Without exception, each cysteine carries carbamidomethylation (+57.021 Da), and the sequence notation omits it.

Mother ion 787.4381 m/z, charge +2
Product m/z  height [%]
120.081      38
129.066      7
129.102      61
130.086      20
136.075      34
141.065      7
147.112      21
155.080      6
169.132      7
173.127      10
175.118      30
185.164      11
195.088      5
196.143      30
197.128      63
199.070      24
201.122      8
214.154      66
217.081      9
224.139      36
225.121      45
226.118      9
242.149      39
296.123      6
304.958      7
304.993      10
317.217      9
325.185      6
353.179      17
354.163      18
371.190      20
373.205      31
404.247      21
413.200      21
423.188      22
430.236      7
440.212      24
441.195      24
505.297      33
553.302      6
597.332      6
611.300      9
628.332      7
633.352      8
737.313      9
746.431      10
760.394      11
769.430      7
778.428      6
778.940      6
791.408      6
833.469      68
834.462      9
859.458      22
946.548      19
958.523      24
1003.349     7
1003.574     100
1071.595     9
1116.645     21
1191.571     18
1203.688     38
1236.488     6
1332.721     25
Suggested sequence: QLESLGISLQTSGIK, probability 99%
Formula: C68H120N18O24 | Theoretical neutral mass: 1572.8723 Da | Bonds covered: 12 of 14 | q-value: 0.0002 | Protein: Kinesin family member 13B (Kif13b, A0A286YCV9) | Position in protein: 428-442 | Neutral mass: 1572.862 Da
Peak annotations: 129.102 = y1-H2O, 130.086 = y1-NH3, 147.112 = y1, 173.127 = internal SL-CO, 199.070 = internal ES-H2O, 201.122 = internal SL, 214.154 = a2, 217.081 = internal ES, 224.139 = b2-H2O, 225.121 = b2-NH3, 242.149 = b2, 317.217 = y3, 353.179 = b3-H2O, 354.163 = b3-NH3, 371.190 = b3, 404.247 = y4, 440.212 = b4-H2O, 441.195 = b4-NH3, 505.297 = y5, 553.302 = b5-H2O, 611.300 = b6-NH3, 628.332 = b6, 633.352 = y6, 746.431 = y7, 778.428 = prec-H2O++, 833.469 = y8, 946.548 = y9, 1003.574 = y10, 1116.645 = y11, 1203.688 = y12, 1332.721 = y13

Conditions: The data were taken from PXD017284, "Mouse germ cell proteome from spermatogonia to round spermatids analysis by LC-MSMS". Sample: Mus musculus. enzyme=trypsin. Precursors were fragmented using HCD; instrument: Q Exactive HF.